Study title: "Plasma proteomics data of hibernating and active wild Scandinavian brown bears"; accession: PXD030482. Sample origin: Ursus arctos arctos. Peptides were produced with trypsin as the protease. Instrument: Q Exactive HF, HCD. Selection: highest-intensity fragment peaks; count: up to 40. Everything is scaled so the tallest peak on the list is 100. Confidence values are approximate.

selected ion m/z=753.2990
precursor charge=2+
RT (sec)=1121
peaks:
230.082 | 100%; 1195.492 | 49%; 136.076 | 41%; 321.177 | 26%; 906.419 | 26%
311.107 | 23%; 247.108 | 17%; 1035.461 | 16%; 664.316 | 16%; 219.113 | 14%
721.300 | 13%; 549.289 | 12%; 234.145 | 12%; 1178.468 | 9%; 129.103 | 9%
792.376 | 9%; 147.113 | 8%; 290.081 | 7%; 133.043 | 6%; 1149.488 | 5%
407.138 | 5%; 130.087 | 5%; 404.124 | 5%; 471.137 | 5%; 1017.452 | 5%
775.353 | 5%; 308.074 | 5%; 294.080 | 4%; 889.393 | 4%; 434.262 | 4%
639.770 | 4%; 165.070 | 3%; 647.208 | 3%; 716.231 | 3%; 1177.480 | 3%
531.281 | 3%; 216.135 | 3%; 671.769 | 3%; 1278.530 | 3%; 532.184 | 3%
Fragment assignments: [(147.113, "y1"), (234.145, "y2"), (321.177, "y3"), (434.262, "y4"), (549.289, "y5"), (664.316, "y6"), (792.376, "y7"), (906.419, "y8"), (1035.461, "y9"), (1195.492, "y10"), (671.769, "y11^2+"), (311.107, "b2"), (471.137, "b3"), (129.103, "y1-18"), (130.087, "y1-17"), (216.135, "y2-18"), (531.281, "y5-18"), (775.353, "y7-17"), (889.393, "y8-17"), (1017.452, "y9-18"), (1177.480, "y10-18"), (1178.468, "y10-17"), (1278.530, "y11-64"), (639.770, "y11-64^2+"), (247.108, "b2-64"), (407.138, "b3-64"), (721.300, "precursor-64^2+"), (290.081, "C[Carbamidomethyl]E internal"), (308.074, "M[Oxidation]C[Carbamidomethyl] internal"), (404.124, "C[Carbamidomethyl]EN internal"), (532.184, "C[Carbamidomethyl]ENQ internal"), (133.043, "immonium C(cam)"), (136.076, "immonium Y")]
Plausible peptides:
* YM[Oxidation]C[Carbamidomethyl]ENQDS[Formyl]ISSK, probability 0.90
Calculated monoisotopic mass: 1504.5810 Da
Error: +1.6 ppm
Backbone bonds with an ion: 11 of 11
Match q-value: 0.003
Stretches of unproven order: none